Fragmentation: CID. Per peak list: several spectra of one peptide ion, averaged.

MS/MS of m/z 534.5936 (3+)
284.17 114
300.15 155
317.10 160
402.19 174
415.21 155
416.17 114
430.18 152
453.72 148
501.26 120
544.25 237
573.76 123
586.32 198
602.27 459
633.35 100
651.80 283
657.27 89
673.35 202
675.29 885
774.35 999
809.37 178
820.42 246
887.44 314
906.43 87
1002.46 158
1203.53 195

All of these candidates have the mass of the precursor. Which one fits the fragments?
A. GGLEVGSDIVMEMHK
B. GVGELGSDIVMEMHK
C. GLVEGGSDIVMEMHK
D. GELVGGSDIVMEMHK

(D)

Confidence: confident
Assignments:
ion	m/z
y2	284.17
y3	415.21
y4	544.25
y5	675.29
y6	774.35
y7	887.44
y8	1002.46
y10²⁺	573.76
y11	1203.53
y11²⁺	602.27
y12²⁺	651.80
b3	300.15
y5-H2O	657.27
int GGSD	317.10